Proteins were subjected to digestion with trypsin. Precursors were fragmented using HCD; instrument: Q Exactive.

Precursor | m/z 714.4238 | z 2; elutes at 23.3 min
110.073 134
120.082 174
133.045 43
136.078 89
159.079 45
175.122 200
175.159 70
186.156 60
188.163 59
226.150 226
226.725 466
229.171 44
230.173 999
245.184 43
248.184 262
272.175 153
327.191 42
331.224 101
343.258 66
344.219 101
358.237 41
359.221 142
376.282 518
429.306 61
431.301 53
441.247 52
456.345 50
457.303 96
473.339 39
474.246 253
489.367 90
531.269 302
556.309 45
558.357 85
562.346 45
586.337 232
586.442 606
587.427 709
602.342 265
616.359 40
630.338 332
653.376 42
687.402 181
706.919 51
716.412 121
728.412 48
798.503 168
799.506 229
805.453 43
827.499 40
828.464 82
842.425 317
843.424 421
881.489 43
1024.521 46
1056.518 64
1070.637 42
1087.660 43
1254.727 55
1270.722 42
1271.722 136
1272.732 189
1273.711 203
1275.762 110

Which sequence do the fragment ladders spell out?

For precursor m/z 714.4238 and charge 2+: neutral mass 1426.833 Da.

Reading from the C-terminal end, the y series starts at water plus a proton (19.018):
y1 376.282: +357.264 = K(+229.16)
y2 489.367: +113.085 = L/I
y? 798.503: +309.136 = a gap, left open
Beyond the last y ion, up to the whole peptide (MH+): 629.34 = a gap, left open

From a start of one proton (1.007), the b ions read from the N-terminal end:
b1 359.221: +358.214 = E with the terminal +229.16
b2 474.246: +115.025 = D
b3 531.269: +57.023 = G
b4 630.338: +99.069 = V
b6 842.425: +212.087 = a gap that may be D + P (this step gives no order)
Gap between the last b ion and the whole peptide (MH+, less water): 567.40 = a gap, left open

From b 842.425, y 489.367 and the neutral mass: 97.06 = P

Partial sequence: (+229.16)-EDGV<gap 212.087>PLK(+229.16). Any L could be I.

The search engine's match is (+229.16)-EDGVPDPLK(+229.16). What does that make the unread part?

The gap of 212.087 is PD, calculated 212.080.
Total: 1426.807 Da calculated, 1426.833 Da from the precursor.

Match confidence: near certain
Identified fragments: [(376.282, "y1"), (489.367, "y2"), (798.503, "y5"), (359.221, "b1"), (474.246, "b2"), (531.269, "b3"), (630.338, "b4"), (842.425, "b6"), (331.224, "a1"), (602.342, "a4"), (230.173, "whole tag")]